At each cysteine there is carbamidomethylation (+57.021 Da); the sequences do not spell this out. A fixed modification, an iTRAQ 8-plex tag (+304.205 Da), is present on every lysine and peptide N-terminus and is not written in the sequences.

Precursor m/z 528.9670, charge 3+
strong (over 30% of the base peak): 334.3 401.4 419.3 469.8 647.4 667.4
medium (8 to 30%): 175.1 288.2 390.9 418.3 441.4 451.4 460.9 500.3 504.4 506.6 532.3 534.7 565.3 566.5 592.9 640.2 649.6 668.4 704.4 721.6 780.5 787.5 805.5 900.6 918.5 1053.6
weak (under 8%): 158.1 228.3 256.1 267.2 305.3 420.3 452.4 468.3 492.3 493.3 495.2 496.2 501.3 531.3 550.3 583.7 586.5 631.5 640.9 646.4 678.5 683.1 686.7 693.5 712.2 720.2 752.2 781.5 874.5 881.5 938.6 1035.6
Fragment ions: 158.1: y1-NH3 | 175.1: y1 | 288.2: y2 | 334.3: y5^2 | 390.9: y6^2 | 401.4: y3 | 419.3: b1 | 420.3: b1 M+1 | 441.4: y7^2 | 460.9: y8-H2O^2 | 469.8: y8^2 | 504.4: a2 | 532.3: b2 | 592.9: b8^2 | 647.4: b3 | 649.6: b9^2 | 667.4: y5 | 668.4: y5 M+1 | 704.4: b4 | 780.5: y6 | 781.5: y6 M+1 | 787.5: b5-H2O | 805.5: b5 | 881.5: y7 | 900.6: b6-H2O | 918.5: b6 | 938.6: y8 | 1053.6: y9
Putative peptide: NLN(deam)GTLHELLR (0.90)
Modifications: deamidation on N3; Chemical formula: C62[13C]7H117N20[15N]O21; Calculated monoisotopic mass: 1583.8938 Da; Precursor mass error: -9.2 ppm; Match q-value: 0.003; Observed mass: 1583.879 Da; Stretches of unproven order: H7-E8

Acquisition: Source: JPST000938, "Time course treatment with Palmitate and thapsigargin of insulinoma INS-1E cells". Taxonomy: Rattus rattus. The proteins had been digested by trypsin. Spectra from LTQ Orbitrap Velos, fragmentation method CID. Fragment m/z values are accurate only to about 0.5.